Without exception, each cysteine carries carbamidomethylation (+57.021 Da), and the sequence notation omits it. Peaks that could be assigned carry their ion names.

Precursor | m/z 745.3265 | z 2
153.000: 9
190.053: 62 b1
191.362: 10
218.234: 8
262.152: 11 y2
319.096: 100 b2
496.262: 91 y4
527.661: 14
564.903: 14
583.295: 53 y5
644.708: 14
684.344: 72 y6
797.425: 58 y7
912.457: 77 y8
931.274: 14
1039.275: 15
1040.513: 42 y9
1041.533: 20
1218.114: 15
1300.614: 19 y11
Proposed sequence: [+42.0106]-M[+15.9949]EMQDLTSPHSR
Match probability: 0.99
Could also be: n/a
Error: +3.2 ppm
Cleavages seen: 9 of 11
Observed mass: 1488.638 Da
Order not shown by the fragments: P9-H10, S11-R12

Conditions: organism=Homo sapiens. The sample was digested using trypsin. The technique used to fragment the peptides was HCD.